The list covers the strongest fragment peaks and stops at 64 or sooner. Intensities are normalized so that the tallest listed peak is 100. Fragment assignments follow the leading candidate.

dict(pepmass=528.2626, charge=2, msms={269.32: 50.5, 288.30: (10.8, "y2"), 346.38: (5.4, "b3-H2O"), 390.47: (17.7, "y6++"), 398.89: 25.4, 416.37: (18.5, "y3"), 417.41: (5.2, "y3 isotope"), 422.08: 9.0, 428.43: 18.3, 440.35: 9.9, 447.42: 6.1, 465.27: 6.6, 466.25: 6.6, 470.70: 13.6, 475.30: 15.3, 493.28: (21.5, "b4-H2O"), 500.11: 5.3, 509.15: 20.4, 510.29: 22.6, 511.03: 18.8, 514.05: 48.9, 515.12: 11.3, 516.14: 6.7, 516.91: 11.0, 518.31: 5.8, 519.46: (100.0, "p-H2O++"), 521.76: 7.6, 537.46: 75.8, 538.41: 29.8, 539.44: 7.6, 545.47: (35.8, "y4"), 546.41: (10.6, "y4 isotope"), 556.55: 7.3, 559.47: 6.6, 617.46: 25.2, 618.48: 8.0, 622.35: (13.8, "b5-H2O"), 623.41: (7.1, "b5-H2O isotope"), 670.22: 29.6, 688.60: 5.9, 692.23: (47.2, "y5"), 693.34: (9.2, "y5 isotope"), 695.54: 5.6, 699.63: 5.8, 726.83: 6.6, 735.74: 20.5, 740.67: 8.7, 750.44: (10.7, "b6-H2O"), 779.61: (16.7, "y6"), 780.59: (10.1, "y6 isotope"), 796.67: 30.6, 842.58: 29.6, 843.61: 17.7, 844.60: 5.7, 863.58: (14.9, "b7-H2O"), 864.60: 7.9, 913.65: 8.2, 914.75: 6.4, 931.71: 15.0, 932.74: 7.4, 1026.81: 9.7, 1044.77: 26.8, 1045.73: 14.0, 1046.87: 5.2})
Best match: EFSFEQLR
Reliability: confident
Also possible: none
Mods: none
Precursor error: +2.2 ppm
Share of listed intensity explained: 32%
Bonds covered: 5 of 7
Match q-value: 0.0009
Protein: non-specific serine/threonine protein kinase (SELMODRAFT_103506, D8RWQ7)
Protein positions: 8-15
Residues the ladder does not order: E1-F2, L7-R8

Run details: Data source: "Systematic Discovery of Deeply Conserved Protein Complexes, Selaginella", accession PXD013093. The sample under study is from Selaginella moellendorffii. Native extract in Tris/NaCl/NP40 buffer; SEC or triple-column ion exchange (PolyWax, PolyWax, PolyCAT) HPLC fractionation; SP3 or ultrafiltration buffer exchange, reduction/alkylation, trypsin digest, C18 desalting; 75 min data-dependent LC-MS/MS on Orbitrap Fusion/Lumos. The sample: run type: fraction series; material: green tissue; extract: native protein extract, size exclusion chromatography; fraction: SEC fraction 23. Enzyme used for proteolysis: trypsin. Instrument: Orbitrap Fusion Lumos. MS2 resolution: low (0.5 m/z tolerance).